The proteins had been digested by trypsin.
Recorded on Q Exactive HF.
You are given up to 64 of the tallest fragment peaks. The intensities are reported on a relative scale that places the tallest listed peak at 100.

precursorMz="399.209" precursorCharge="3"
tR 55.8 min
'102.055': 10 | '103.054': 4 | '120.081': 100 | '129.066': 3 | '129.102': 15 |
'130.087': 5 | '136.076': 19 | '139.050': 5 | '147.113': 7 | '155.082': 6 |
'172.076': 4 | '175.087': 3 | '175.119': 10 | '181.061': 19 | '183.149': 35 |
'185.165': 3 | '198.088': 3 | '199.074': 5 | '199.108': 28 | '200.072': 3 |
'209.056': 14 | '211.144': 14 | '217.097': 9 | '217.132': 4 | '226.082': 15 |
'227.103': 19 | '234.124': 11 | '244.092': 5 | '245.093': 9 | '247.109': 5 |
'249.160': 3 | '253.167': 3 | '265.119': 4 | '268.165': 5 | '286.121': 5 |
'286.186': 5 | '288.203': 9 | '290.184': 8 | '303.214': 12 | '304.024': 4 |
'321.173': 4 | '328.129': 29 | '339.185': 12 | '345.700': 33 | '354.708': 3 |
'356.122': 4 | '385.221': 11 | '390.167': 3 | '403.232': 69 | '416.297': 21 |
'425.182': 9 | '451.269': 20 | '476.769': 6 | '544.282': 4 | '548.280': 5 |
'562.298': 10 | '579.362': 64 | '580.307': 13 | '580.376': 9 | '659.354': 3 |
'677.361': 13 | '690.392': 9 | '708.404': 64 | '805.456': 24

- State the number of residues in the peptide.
  The peptide is 9 residues long.

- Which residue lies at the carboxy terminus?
  K = lysine.

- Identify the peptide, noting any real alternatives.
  {"ENFPEYLRK": "99%"}

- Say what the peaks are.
  imm F	120.081
y6++	403.232
y5	708.404
y4	579.362
y5-H2O++	345.700
int PE-CO	199.108
y6	805.456
y3	416.297
imm Y	136.076
int PE	227.103
y1-H2O	129.102
b2-H2O	226.082
y2	303.214
a1	102.055
int EYLR	562.298
y5-H2O	690.392
y4++	290.184
y1	147.113
y7++	476.769
y1-NH3	130.087
b2	244.092
y2-NH3	286.186
y5++	354.708
int PEY	390.167
int PEYLR	659.354

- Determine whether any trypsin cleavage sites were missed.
  1 in total, after R8.

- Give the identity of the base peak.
  Ion: imm F. m/z: 120.081. Corresponds to the immonium ion of phenylalanine.

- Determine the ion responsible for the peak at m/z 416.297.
  The peak at m/z 416.297 is the ion y3, which here means the last 3 residues (LRK), charge 1+.